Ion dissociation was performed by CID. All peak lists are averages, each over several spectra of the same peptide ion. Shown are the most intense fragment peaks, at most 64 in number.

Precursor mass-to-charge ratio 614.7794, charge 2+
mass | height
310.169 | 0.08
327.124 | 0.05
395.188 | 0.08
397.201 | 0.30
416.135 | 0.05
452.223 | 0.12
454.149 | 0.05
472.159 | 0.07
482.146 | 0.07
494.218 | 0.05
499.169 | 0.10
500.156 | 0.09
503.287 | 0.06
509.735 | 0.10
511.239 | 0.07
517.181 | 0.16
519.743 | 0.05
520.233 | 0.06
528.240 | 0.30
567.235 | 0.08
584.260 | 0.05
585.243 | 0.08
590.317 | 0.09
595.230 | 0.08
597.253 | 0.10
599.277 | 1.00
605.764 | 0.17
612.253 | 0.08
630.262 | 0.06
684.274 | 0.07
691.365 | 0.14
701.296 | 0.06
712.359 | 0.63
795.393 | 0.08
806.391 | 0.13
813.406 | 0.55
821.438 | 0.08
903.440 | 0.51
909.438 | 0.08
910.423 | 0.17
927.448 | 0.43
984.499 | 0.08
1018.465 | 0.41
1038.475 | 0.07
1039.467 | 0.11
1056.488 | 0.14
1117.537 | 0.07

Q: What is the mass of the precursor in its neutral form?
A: A neutral mass of 1227.544 Da follows from (m/z − 1.00728) × 2.

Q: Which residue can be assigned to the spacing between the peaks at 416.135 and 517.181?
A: The peaks are 101.046 apart, matching threonine (T) with residue mass 101.048.

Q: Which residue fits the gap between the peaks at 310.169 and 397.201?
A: The step is 87.032; serine (S) has residue mass 87.032 and matches it.

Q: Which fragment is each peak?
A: 310.17 -> y(2); 397.20 -> y(3); 416.14 -> b(4); 499.17 -> b(5)-H2O; 500.16 -> b(5)-NH3; 517.18 -> b(5); 519.74 -> y(9)-H2O^2+; 520.23 -> y(9)-NH3^2+; 528.24 -> y(4); 599.28 -> y(5); 605.76 -> parent-H2O^2+; 612.25 -> b(6)-H2O; 630.26 -> b(6); 684.27 -> b(7)-NH3; 701.30 -> b(7); 712.36 -> y(6); 795.39 -> y(7)-H2O; 813.41 -> y(7); 909.44 -> y(8)-H2O; 910.42 -> y(8)-NH3; 927.45 -> y(8); 1038.48 -> y(9)-H2O; 1039.47 -> y(9)-NH3; 1056.49 -> y(9)

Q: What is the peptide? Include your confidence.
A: GDENTIAMSYK
Certainty: confident